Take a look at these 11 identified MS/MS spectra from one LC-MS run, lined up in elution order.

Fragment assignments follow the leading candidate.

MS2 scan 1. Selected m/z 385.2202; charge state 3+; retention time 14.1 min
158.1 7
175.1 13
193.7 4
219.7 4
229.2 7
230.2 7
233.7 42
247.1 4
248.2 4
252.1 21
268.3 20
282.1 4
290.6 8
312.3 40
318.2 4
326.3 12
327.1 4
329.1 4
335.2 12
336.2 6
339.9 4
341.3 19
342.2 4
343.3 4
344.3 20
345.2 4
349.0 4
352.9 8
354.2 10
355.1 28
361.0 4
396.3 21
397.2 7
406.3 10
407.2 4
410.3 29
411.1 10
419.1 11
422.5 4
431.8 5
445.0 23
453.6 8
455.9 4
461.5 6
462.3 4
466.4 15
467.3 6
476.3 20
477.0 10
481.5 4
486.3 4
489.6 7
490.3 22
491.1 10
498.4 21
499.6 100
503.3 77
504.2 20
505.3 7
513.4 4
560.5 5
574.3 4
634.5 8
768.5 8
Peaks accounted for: 175.1 [y(1) +R]; 335.2 [y(2) +C[Carbamidomethyl]]; 406.3 [y(3) +A]; 503.3 [y(4) +P]; 252.1 [y(4)++]; 574.3 [y(5) +A]; 768.5 [y(7) +PP]; 326.3 [b(4)++]; 410.3 [b(6)++ +PA]; 490.3 [b(7)++ +C[Carbamidomethyl]]; 466.4 [b(2)-NH3]; 407.2 [y(3) M+1]; 467.3 [b(2)-NH3 M+1]; 504.2 [y(4) M+1]
Best hit: [TMT6plex]-RPPAPAC[Carbamidomethyl]R (confident)
Share of listed intensity explained: 30% | Bonds covered: 6 of 7 | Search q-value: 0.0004 | From protein: Tectonic domain-containing protein (PECAL_6P09370, A0A8J2X759) | Protein positions: 400-407 | Neutral mass: 1152.639 Da

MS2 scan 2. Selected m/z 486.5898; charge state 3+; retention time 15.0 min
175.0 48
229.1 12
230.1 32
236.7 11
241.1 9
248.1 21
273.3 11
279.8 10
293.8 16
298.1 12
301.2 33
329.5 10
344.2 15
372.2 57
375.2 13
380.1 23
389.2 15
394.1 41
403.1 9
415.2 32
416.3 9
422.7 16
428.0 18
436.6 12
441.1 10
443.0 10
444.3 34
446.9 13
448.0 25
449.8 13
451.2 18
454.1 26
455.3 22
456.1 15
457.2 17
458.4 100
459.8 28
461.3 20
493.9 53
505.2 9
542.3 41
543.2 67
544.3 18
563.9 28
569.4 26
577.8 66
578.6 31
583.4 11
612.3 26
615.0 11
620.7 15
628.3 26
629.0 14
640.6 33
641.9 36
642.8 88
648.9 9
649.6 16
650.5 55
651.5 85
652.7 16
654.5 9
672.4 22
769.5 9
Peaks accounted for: 175.0 [y(1) +R]; 375.2 [y(3) +AE]; 543.2 [y(5) +AP]; 672.4 [y(6) +E]; 436.6 [y(8)++ +AE]; 301.2 [b(1) +[TMT6plex]-A]; 457.2 [b(2) +R]; 229.1 [b(2)++]; 293.8 [b(3)++ +E]; 394.1 [b(5)++ +AE]; 458.4 [b(6)++ +E]; 493.9 [b(7)++ +A]; 542.3 [b(8)++ +P]; 577.8 [b(9)++ +A]; 642.8 [b(10)++ +E]; 544.3 [y(5) M+1]
Best hit: [TMT6plex]-AREAEEAPAER (confident)
Share of listed intensity explained: 39% | Bonds covered: 9 of 10 | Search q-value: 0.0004 | From protein: PDZ domain-containing protein (PECAL_2P20060, A0A8J2WWR7) | Protein positions: 69-79 | Neutral mass: 1456.748 Da

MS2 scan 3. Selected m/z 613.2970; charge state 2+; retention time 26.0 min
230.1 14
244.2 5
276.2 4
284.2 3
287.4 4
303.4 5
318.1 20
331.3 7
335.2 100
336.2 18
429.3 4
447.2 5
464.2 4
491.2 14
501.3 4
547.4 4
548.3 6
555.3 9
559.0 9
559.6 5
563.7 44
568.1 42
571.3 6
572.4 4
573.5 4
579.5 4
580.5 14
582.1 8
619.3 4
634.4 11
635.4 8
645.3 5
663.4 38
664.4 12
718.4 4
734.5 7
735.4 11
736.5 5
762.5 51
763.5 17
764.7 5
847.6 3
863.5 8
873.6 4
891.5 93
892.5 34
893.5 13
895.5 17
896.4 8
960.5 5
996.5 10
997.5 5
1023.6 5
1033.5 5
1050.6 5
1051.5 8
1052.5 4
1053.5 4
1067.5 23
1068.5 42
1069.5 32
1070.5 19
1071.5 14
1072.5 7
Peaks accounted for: 335.2 [y(2) +C[Carbamidomethyl]R]; 464.2 [y(3) +E]; 634.4 [y(5) +AV]; 735.4 [y(6) +T]; 895.5 [y(7) +C[Carbamidomethyl]]; 331.3 [b(1) +[TMT6plex]-T]; 491.2 [b(2) +C[Carbamidomethyl]]; 663.4 [b(4) +TA]; 762.5 [b(5) +V]; 891.5 [b(6) +E]; 1051.5 [b(7) +C[Carbamidomethyl]]; 318.1 [y(2)-NH3]; 447.2 [y(3)-NH3]; 718.4 [y(6)-NH3]; 645.3 [b(4)-H2O]; 873.6 [b(6)-H2O]; 1033.5 [b(7)-H2O]; 303.4 [a(1)]; 734.5 [a(5)]; 863.5 [a(6)]; 1023.6 [a(7)]; 664.4 [b(4) M+1]; 736.5 [y(6) M+1]; 763.5 [b(5) M+1]; 892.5 [b(6) M+1]; 896.4 [y(7) M+1]; 1052.5 [b(7) M+1]
Best hit: [TMT6plex]-TC[Carbamidomethyl]TAVEC[Carbamidomethyl]R (confident)
Share of listed intensity explained: 55% | Bonds covered: 7 of 7 | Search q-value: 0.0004 | From protein: RNA helicase (PCAL00307_LOCUS6261, A0A7S3ZQN2) | Protein positions: 671-678 | Neutral mass: 1224.579 Da

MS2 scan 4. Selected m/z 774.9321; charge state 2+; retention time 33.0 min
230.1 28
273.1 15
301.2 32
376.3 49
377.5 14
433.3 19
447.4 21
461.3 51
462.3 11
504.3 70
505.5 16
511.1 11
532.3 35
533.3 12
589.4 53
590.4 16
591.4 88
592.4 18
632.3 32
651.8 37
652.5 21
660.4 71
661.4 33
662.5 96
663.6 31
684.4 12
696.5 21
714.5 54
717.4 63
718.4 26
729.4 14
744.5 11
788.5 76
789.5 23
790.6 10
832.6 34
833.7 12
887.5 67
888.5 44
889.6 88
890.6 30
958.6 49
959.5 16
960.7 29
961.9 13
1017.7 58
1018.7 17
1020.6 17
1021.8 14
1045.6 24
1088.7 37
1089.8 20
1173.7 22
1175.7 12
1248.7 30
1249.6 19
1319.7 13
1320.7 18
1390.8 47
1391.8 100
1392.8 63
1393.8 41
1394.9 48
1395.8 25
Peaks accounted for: 376.3 [y(1) +K[TMT6plex]]; 447.4 [y(2) +A]; 591.4 [y(4) +SG]; 662.5 [y(5) +A]; 832.6 [y(7) +AV]; 889.6 [y(8) +G]; 960.7 [y(9) +A]; 1017.7 [y(10) +G]; 1088.7 [y(11) +A]; 1248.7 [y(12) +C[Carbamidomethyl]]; 301.2 [b(1) +[TMT6plex]-A]; 461.3 [b(2) +C[Carbamidomethyl]]; 532.3 [b(3) +A]; 589.4 [b(4) +G]; 660.4 [b(5) +A]; 717.4 [b(6) +G]; 788.5 [b(7) +A]; 887.5 [b(8) +V]; 958.6 [b(9) +A]; 1045.6 [b(10) +S]; 1173.7 [b(12) +GA]; 744.5 [y(6)-NH3]; 273.1 [a(1)]; 433.3 [a(2)]; 504.3 [a(3) or y(3)]; 377.5 [y(1) M+1]; 462.3 [b(2) M+1]; 533.3 [b(3) M+1]; 590.4 [b(4) M+1]; 592.4 [y(4) M+1]; 661.4 [b(5) M+1]; 663.6 [y(5) M+1]; 718.4 [b(6) M+1]; 789.5 [b(7) M+1]; 833.7 [y(7) M+1]; 888.5 [b(8) M+1]; 890.6 [y(8) M+1]; 959.5 [b(9) M+1]; 1018.7 [y(10) M+1]; 1089.8 [y(11) M+1]; 1249.6 [y(12) M+1]
Best hit: [TMT6plex]-AC[Carbamidomethyl]AGAGAVASGAK[TMT6plex] (confident)
Share of listed intensity explained: 70% | Bonds covered: 12 of 12 | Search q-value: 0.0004 | From protein: Uncharacterized protein (PECAL_6P08020, A0A8J2X4N4) | Protein positions: 286-298 | Neutral mass: 1547.850 Da

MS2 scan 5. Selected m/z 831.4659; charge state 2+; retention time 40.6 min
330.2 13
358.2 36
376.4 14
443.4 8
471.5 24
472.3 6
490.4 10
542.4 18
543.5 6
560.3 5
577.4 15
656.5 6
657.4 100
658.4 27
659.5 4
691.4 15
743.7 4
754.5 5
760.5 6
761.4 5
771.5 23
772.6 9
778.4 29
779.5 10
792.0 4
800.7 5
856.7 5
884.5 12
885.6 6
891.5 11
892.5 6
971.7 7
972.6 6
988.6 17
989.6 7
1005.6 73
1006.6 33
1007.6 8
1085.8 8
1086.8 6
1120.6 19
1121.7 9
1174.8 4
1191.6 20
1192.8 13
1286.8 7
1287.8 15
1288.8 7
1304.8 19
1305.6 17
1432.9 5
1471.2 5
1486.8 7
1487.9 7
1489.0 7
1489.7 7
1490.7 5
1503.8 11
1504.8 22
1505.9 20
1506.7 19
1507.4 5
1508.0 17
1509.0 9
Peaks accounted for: 376.4 [y(1) +K[TMT6plex]]; 490.4 [y(2) +N]; 577.4 [y(3) +S]; 691.4 [y(4) +N]; 778.4 [y(5) +S]; 891.5 [y(6) +L]; 1005.6 [y(7) +N]; 1120.6 [y(8) +D]; 1191.6 [y(9) +A]; 1304.8 [y(10) +L]; 358.2 [b(1) +[TMT6plex]-Q]; 471.5 [b(2) +L]; 542.4 [b(3) +A]; 657.4 [b(4) +D]; 771.5 [b(5) +N]; 884.5 [b(6) +L]; 971.7 [b(7) +S]; 1085.8 [b(8) +N]; 560.3 [y(3)-NH3]; 760.5 [y(5)-H2O]; 988.6 [y(7)-NH3]; 754.5 [b(5)-NH3]; 330.2 [a(1)]; 443.4 [a(2)]; 543.5 [b(3) M+1]; 658.4 [b(4) M+1]; 772.6 [b(5) M+1]; 779.5 [y(5) M+1]; 885.6 [b(6) M+1]; 892.5 [y(6) M+1]; 972.6 [b(7) M+1]; 989.6 [y(7)-NH3 M+1]; 1006.6 [y(7) M+1]; 1086.8 [b(8) M+1]; 1121.7 [y(8) M+1]; 1192.8 [y(9) M+1]; 1305.6 [y(10) M+1]
Best hit: [TMT6plex]-QLADNLSNSNK[TMT6plex] (confident)
Share of listed intensity explained: 75% | Bonds covered: 10 of 10 | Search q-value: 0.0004 | From protein: Nascent polypeptide-associated complex subunit beta (PECAL_4P08620, A0A8J2WZC4) | Protein positions: 123-133 | Neutral mass: 1660.917 Da

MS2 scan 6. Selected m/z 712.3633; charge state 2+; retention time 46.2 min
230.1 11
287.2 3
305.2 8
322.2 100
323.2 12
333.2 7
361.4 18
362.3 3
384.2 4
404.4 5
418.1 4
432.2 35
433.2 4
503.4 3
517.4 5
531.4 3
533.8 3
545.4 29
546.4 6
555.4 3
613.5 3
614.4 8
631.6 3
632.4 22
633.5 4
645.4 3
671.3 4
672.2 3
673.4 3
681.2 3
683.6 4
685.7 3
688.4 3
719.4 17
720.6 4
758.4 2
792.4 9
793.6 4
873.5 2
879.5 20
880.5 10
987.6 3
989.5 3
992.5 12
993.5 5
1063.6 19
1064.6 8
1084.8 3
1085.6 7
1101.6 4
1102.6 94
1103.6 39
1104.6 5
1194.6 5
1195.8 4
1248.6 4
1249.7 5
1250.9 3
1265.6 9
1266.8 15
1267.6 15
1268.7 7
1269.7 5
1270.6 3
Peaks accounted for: 322.2 [y(2) +FR]; 792.4 [y(7)]; 879.5 [y(8) +S]; 992.5 [y(9) +I]; 1063.6 [y(10) +A]; 361.4 [b(1) +[TMT6plex]-M]; 432.2 [b(2) +A]; 545.4 [b(3) +I]; 632.4 [b(4) +S]; 719.4 [b(5) +S]; 873.5 [b(7) +PG]; 987.6 [b(8) +N]; 1102.6 [b(9) +D]; 1249.7 [b(10) +F]; 688.4 [y(6)-NH3]; 614.4 [b(4)-H2O]; 1085.6 [b(9)-NH3]; 333.2 [a(1)]; 404.4 [a(2)]; 517.4 [a(3)]; 362.3 [b(1) M+1]; 433.2 [b(2) M+1]; 546.4 [b(3) M+1]; 633.5 [b(4) M+1]; 720.6 [b(5) M+1]; 793.6 [y(7) M+1]; 880.5 [y(8) M+1]; 993.5 [y(9) M+1]; 1064.6 [y(10) M+1]; 1103.6 [b(9) M+1]; 1250.9 [b(10) M+1]
Best hit: [TMT6plex]-MAISSPGNDFR (confident)
Share of listed intensity explained: 75% | Bonds covered: 9 of 10 | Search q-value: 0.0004 | From protein: GS catalytic domain-containing protein (PECAL_1P07940, A0A8J2S3P4) | Protein positions: 397-407 | Neutral mass: 1422.712 Da

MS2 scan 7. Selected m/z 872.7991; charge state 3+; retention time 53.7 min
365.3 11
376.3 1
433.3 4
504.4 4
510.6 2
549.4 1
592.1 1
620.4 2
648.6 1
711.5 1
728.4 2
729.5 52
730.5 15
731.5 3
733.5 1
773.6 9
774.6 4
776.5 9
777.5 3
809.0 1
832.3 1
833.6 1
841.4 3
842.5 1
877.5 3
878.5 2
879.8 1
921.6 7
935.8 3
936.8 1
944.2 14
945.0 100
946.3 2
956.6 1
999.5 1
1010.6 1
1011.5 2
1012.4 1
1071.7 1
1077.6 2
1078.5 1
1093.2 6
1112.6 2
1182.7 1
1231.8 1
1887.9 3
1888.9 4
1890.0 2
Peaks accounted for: 376.3 [y(1) +K[TMT6plex]]; 433.3 [y(2) +G]; 504.4 [y(3) +A]; 729.5 [y(5) +PQ]; 365.3 [y(5)++]; 1071.7 [y(8) +DNI]; 549.4 [b(3) +[TMT6plex]-GYV]; 776.5 [b(6) +AGV]; 877.5 [b(7) +T]; 1231.8 [b(10) +PQE]; 773.6 [b(12)++ +QW]; 1887.9 [b(15) +DNI]; 944.2 [b(15)++]; 730.5 [y(5) M+1]; 777.5 [b(6) M+1]; 878.5 [b(7) M+1]; 1888.9 [b(15) M+1]
Best hit: [TMT6plex]-GYVAGVTPQEQWDNIPQAGK[TMT6plex] (confident)
Share of listed intensity explained: 47% | Bonds covered: 9 of 19 | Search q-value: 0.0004 | Neutral mass: 2615.375 Da

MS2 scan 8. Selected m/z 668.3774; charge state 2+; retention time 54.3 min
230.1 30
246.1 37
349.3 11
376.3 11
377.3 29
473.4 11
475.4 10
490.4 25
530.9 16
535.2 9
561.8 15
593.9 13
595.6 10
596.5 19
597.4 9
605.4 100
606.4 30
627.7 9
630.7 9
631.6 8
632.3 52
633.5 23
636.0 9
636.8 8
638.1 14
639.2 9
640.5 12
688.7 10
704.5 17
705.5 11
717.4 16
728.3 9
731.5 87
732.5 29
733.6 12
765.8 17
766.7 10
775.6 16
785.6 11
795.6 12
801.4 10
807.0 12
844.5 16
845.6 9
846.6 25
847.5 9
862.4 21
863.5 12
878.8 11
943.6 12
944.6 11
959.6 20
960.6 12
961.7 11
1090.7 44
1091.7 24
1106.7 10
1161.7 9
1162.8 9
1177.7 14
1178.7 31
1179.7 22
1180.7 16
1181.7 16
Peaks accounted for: 246.1 [y(2) +AR]; 632.3 [y(6)]; 731.5 [y(7) +V]; 846.6 [y(8) +D]; 959.6 [y(9) +I]; 377.3 [b(1) +[TMT6plex]-F]; 490.4 [b(2) +I]; 605.4 [b(3) +D]; 704.5 [b(4) +V]; 775.6 [b(5) +A]; 1090.7 [b(8) +SVE]; 1161.7 [b(9) +A]; 844.5 [b(6)-H2O]; 943.6 [b(7)-H2O]; 349.3 [a(1)]; 606.4 [b(3) M+1]; 633.5 [y(6) M+1]; 732.5 [y(7) M+1]; 845.6 [b(6)-H2O M+1]; 847.5 [y(8) M+1]; 960.6 [y(9) M+1]; 1091.7 [b(8) M+1]
Best hit: [TMT6plex]-FIDVASVEAR (confident)
Share of listed intensity explained: 54% | Bonds covered: 7 of 9 | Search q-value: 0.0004 | Neutral mass: 1334.740 Da

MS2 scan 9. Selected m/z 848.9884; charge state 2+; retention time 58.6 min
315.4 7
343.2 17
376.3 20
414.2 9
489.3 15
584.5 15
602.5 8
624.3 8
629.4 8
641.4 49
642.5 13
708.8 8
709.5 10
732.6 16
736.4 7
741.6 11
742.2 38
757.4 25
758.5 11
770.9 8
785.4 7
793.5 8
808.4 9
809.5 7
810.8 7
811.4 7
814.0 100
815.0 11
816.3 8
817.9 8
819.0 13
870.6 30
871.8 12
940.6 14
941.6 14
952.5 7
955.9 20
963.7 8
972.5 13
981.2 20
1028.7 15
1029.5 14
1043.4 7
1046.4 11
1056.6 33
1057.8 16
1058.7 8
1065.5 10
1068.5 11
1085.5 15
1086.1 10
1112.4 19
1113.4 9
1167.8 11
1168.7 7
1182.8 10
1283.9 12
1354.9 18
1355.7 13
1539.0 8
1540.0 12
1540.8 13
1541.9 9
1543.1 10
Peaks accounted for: 641.4 [y(6)]; 940.6 [y(8) +LW]; 1182.8 [y(10) +NQ]; 1354.9 [y(12) +AT]; 343.2 [b(1) +[TMT6plex]-L]; 629.4 [b(4) +ATN]; 757.4 [b(5) +Q]; 870.6 [b(6) +L]; 1056.6 [b(7) +W]; 624.3 [y(6)-NH3]; 315.4 [a(1)]; 1028.7 [a(7)]; 414.2 [b(2) or y(7)++]; 758.5 [b(5) M+1]; 871.8 [b(6) M+1]; 1355.7 [y(12) M+1]
Best hit: [TMT6plex]-LATNQLWPNAALR (confident)
Share of listed intensity explained: 30% | Bonds covered: 6 of 12 | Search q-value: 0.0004 | From protein: Uncharacterized protein (PCAL00307_LOCUS20089, A0A7S4A5X2) | Protein positions: 189-201 | Neutral mass: 1695.962 Da

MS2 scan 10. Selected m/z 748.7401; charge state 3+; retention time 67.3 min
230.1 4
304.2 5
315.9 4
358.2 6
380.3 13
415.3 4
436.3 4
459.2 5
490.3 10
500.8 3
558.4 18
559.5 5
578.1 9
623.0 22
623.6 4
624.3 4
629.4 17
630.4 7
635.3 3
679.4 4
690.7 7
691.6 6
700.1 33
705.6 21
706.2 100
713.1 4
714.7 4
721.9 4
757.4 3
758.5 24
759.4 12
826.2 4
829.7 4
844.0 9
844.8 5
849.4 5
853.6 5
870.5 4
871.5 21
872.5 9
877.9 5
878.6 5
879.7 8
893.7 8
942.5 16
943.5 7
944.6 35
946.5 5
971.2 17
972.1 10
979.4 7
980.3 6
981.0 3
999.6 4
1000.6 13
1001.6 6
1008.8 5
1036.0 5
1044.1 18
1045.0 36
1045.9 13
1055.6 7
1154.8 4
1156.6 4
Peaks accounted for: 304.2 [y(2) +RE]; 490.3 [y(4) +GE]; 759.4 [y(6) +LR]; 380.3 [y(6)++]; 623.0 [y(11)++]; 844.0 [y(15)++]; 893.7 [y(16)++ +V]; 358.2 [b(1) +[TMT6plex]-Q]; 459.2 [b(2) +T]; 558.4 [b(3) +V]; 629.4 [b(4) +A]; 758.5 [b(5) +E]; 871.5 [b(6) +L]; 1000.6 [b(7) +E]; 877.9 [b(14)++]; 971.2 [b(16)++ +GE]; 700.1 [b(17)+++ +R]; 870.5 [y(7)-H2O]; 942.5 [y(8)-NH3]; 1055.6 [y(9)-NH3]; 1156.6 [y(10)-NH3]; 853.6 [b(6)-H2O]; 559.5 [b(3) M+1]; 630.4 [b(4) M+1]; 872.5 [b(6) M+1]; 943.5 [y(8)-NH3 M+1]; 1001.6 [b(7) M+1]
Best hit: [TMT6plex]-QTVAELEATLAELRGERE (confident)
Share of listed intensity explained: 45% | Bonds covered: 11 of 17 | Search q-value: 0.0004 | From protein: Uncharacterized protein (PECAL_4P18720, A0A8J2SVE7) | Protein positions: 304-321 | Neutral mass: 2243.198 Da

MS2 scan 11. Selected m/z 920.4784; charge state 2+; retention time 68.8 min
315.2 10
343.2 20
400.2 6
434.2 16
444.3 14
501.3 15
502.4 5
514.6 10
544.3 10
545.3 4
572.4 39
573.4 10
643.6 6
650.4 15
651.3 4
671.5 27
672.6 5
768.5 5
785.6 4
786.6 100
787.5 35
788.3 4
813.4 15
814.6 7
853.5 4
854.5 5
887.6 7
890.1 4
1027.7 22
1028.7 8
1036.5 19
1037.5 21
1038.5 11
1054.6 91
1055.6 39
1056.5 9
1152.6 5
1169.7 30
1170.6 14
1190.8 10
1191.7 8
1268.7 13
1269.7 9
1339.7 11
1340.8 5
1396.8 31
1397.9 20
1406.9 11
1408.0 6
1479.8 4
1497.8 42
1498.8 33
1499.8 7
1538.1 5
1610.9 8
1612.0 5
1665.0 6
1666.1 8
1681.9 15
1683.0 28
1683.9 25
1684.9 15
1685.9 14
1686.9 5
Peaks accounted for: 434.2 [y(4)]; 650.4 [y(6) +SE]; 813.4 [y(7) +Y]; 1054.6 [y(9) +QL]; 1169.7 [y(10) +D]; 1268.7 [y(11) +V]; 1339.7 [y(12) +A]; 1396.8 [y(13) +G]; 1497.8 [y(14) +T]; 343.2 [b(1) +[TMT6plex]-L]; 444.3 [b(2) +T]; 501.3 [b(3) +G]; 572.4 [b(4) +A]; 671.5 [b(5) +V]; 786.6 [b(6) +D]; 1027.7 [b(8) +QL]; 1190.8 [b(9) +Y]; 1406.9 [b(11) +SE]; 1036.5 [y(9)-H2O]; 1037.5 [y(9)-NH3]; 1152.6 [y(10)-NH3]; 1479.8 [y(14)-H2O]; 768.5 [b(6)-H2O]; 315.2 [a(1)]; 643.6 [a(5)]; 502.4 [b(3) M+1]; 573.4 [b(4) M+1]; 651.3 [y(6) M+1]; 672.6 [b(5) M+1]; 787.5 [b(6) M+1]; 1028.7 [b(8) M+1]; 1038.5 [y(9)-NH3 M+1]; 1055.6 [y(9) M+1]; 1170.6 [y(10) M+1]; 1191.7 [b(9) M+1]; 1269.7 [y(11) M+1]; 1340.8 [y(12) M+1]; 1397.9 [y(13) M+1]; 1408.0 [b(11) M+1]; 1498.8 [y(14) M+1]
Best hit: [TMT6plex]-LTGAVDQLYSEMAGR (confident)
Share of listed intensity explained: 79% | Bonds covered: 9 of 14 | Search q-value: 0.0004 | From protein: Large ribosomal subunit protein eL20 domain-containing protein (PCAL00307_LOCUS1896, A0A7S3ZKT9) | Protein positions: 112-126 | Neutral mass: 1838.942 Da

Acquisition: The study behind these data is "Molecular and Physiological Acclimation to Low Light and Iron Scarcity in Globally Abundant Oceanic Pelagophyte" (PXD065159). The sample analysed here came from Pelagomonas calceolata. The study examines how the marine pelagophyte Pelagomonas calceolata acclimates to combined iron and light limitation. Cultures grown at high or low light and iron replete, deplete, or iron-resupplied were sampled at day and night for TMT-labelled proteomics, pooled into five TMT 10-plex sets with internal reference channels and fractionated by high-pH chromatography. The sample: strain: CCMP1756; material: cells; medium: Aquil synthetic seawater; mixed conditions: iron replete, deplete and resupply at high and low light, day and night, plus pooled reference; fraction: 9. The proteins had been digested by trypsin. Measured on LTQ Orbitrap Velos (CID). Low-resolution MS/MS; allow 0.5 m/z on fragment masses.